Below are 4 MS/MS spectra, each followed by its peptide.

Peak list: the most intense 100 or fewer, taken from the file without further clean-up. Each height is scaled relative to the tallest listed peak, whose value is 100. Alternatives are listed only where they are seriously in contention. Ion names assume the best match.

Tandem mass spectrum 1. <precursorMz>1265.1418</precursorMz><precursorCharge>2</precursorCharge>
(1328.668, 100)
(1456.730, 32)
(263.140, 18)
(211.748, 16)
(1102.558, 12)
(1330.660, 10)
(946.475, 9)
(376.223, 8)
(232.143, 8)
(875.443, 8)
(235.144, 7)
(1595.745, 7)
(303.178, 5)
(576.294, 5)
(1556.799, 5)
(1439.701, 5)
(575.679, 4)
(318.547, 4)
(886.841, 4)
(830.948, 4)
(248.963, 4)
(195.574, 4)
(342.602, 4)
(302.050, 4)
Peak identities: {"1328.668": "y13", "1456.730": "y14", "263.140": "b2", "1102.558": "y11", "946.475": "y9", "376.223": "b3", "232.143": "y2", "875.443": "y8", "235.144": "a2", "303.178": "y3", "576.294": "y5", "1439.701": "y14-NH3"}
Peptide matches:
- VYILGEGNQVQPEGVAGELC[+71.0371]VAGR: 0.90

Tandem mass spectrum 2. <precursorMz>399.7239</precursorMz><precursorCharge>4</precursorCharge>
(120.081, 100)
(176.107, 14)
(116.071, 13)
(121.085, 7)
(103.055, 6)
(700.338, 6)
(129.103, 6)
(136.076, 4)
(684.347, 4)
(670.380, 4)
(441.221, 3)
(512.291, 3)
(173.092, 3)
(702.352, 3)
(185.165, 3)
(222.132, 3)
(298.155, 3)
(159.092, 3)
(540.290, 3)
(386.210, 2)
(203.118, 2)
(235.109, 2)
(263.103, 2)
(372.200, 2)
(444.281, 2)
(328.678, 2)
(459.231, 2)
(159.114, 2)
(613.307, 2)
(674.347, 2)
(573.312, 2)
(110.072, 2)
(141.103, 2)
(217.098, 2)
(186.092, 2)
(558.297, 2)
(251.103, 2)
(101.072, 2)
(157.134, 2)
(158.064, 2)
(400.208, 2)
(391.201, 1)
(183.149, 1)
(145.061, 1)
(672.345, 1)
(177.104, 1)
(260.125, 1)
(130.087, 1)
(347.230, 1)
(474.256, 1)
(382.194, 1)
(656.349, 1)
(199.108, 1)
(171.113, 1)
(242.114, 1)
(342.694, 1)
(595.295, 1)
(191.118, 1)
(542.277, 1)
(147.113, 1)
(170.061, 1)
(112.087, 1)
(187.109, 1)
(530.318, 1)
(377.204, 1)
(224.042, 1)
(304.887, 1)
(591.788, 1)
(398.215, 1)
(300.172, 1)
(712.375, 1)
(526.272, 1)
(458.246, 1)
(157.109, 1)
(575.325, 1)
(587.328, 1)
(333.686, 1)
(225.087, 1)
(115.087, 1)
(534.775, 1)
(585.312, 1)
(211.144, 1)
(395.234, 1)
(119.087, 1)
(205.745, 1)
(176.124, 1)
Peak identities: {"129.103": "y1-H2O", "684.347": "b8-H2O", "441.221": "b5-H2O", "702.352": "b8", "540.290": "b6-H2O", "372.200": "b4", "459.231": "b5", "558.297": "b6", "391.201": "b9-H2O++", "130.087": "y1-NH3", "474.256": "y4", "342.694": "y6++", "147.113": "y1", "112.087": "immonium R-NH3", "377.204": "y3"}
Peptide matches:
- RSGASVSGPIPLPTEK: 0.90
Modified residues: none
Theoretical neutral mass: 1594.8679 Da
Source protein: Small ribosomal subunit protein uS10 (rpsJ, P21471)
Position in protein: 31-46
Organism: Bacillus subtilis

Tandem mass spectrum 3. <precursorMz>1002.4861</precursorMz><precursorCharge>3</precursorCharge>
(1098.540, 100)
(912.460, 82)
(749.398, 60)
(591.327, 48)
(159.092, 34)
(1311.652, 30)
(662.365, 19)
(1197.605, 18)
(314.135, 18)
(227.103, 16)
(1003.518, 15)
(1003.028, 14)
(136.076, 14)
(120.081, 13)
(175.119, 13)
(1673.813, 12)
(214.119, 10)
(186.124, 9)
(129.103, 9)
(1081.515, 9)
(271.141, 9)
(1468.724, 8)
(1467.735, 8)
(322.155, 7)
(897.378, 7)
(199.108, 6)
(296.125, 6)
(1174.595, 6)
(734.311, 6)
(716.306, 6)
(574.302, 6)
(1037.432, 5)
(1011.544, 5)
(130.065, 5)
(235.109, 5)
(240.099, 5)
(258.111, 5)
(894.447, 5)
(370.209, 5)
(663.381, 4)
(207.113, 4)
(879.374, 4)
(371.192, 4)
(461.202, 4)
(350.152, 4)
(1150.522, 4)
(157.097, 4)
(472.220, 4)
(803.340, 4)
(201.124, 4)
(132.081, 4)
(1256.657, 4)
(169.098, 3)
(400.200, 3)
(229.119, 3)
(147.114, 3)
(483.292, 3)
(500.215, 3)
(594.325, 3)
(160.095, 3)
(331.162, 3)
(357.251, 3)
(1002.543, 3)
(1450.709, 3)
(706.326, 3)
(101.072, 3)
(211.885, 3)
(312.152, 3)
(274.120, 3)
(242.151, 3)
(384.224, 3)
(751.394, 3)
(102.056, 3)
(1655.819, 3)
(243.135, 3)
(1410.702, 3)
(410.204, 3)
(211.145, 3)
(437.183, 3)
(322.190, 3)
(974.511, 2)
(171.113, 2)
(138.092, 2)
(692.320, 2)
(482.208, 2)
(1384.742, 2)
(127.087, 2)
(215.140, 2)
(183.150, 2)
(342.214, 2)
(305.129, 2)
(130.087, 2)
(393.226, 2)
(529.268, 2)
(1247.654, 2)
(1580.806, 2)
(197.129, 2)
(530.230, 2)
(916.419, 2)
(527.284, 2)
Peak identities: {"1098.540": "y9", "912.460": "y8", "749.398": "y7", "591.327": "y5", "159.092": "immonium W", "1311.652": "y11", "662.365": "y6", "1197.605": "y10", "314.135": "SPE internal", "227.103": "PE internal", "136.076": "immonium Y", "120.081": "immonium F", "175.119": "y1", "214.119": "VN internal", "186.124": "VN-CO internal", "129.103": "GV-CO internal", "1081.515": "y9-NH3", "271.141": "GVN internal", "1467.735": "y13", "322.155": "WY-CO internal", "897.378": "b7", "199.108": "PT internal", "296.125": "SPE-H2O internal", "734.311": "b6", "716.306": "b6-H2O", "574.302": "y5-NH3", "1037.432": "b9-H2O", "235.109": "b2", "240.099": "EQ-H2O internal", "258.111": "EQ internal", "894.447": "y8-H2O", "370.209": "GVNV internal", "207.113": "a2", "879.374": "b7-H2O", "371.192": "IEQ internal", "461.202": "b4", "350.152": "WY internal", "1150.522": "b10-H2O", "157.097": "GV internal", "169.098": "AP internal", "400.200": "NVW internal", "500.215": "PESW internal", "160.095": "immonium W isotope", "1450.709": "y13-NH3", "706.326": "a6", "101.072": "immonium Q", "274.120": "SW internal", "242.151": "QL internal", "384.224": "LGVN internal", "102.056": "immonium E", "243.135": "IE internal", "1410.702": "y12", "437.183": "SWY internal", "322.190": "y2", "171.113": "LG internal", "215.140": "TI internal", "393.226": "y3", "1580.806": "y14", "197.129": "TI-H2O internal", "530.230": "b5-H2O"}
Peptide matches:
- FSPESWYGTIEQLGVNVWYSAPTAFR: 0.99
Modified residues: none
Theoretical neutral mass: 3004.4396 Da
Source protein: Acetyl-coenzyme A synthetase (acsA, P39062)
Position in protein: 283-308
Organism: Bacillus subtilis

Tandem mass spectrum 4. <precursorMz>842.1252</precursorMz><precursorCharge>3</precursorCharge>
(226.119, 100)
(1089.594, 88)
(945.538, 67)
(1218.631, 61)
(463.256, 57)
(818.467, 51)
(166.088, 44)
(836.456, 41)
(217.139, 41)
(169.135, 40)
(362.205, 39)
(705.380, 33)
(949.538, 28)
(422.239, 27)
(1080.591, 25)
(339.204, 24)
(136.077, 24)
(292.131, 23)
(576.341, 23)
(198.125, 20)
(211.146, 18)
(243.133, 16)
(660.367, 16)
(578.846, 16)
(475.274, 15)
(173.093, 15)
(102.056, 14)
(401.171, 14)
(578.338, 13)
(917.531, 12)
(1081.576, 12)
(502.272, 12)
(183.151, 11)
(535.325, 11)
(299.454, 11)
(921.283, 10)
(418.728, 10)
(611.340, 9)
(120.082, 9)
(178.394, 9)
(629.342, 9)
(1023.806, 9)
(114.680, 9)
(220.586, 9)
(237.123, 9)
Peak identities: {"226.119": "PQ internal", "1089.594": "y10", "1218.631": "y11", "463.256": "y4", "818.467": "y7", "836.456": "p-NH3+++", "217.139": "a2", "362.205": "y3", "705.380": "y6", "1080.591": "b10", "576.341": "y5", "198.125": "PQ-CO internal", "173.093": "y3-NH3++", "102.056": "immonium E", "401.171": "EGDV internal", "917.531": "y8", "535.325": "PQPVL internal"}
Peptide matches:
- LMPQPVLTAELIEGDVIELTNTK: 0.90
Modified residues: none
Theoretical neutral mass: 2523.3506 Da
Source protein: Uncharacterized protein YhbE (yhbE, P39132)
Position in protein: 175-197
Organism: Bacillus subtilis

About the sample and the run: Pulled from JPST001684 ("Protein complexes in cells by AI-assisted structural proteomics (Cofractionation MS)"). Sample source (organism): Bacillus subtilis subsp. subtilis str. 168. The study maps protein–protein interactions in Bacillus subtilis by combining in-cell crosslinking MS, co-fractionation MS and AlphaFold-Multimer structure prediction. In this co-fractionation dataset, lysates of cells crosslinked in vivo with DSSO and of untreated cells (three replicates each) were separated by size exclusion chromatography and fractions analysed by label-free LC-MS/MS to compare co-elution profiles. Digestion was done with trypsin. Instrument = Q Exactive.